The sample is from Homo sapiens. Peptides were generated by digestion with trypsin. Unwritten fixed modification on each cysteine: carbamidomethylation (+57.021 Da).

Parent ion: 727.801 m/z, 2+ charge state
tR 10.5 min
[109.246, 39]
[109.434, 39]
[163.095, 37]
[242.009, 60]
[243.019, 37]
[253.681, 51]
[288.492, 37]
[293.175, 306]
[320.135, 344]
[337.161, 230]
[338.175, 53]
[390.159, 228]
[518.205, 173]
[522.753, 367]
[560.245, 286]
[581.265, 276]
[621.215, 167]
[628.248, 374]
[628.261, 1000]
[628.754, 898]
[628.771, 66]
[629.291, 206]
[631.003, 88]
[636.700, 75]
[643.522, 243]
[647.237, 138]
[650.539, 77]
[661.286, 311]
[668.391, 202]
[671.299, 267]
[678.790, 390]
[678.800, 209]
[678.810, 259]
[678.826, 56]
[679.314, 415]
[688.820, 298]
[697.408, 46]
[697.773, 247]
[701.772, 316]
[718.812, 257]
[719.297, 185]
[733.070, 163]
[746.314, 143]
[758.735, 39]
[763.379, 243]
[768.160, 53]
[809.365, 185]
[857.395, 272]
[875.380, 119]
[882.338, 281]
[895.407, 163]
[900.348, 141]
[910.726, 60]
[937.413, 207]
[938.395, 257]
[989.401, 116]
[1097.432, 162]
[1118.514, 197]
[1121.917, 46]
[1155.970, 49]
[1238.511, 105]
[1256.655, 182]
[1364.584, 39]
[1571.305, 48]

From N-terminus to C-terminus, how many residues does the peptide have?
A total of 11 residues.

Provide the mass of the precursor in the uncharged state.
Multiplying (m/z − 1.00728) by 2 gives a neutral mass of 1453.587 Da.

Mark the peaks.
320.135 b3-17 | 337.161 b3 | 518.205 y3 | 628.248 y9^2 | 647.237 y4 | 678.810 prec-98^2 | 679.314 prec-98^2 M+1 | 719.297 prec-17^2 | 746.314 y5 | 937.413 b8 | 989.401 y7

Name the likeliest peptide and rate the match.
AQHEDQVEQY[+79.9663]K (secure)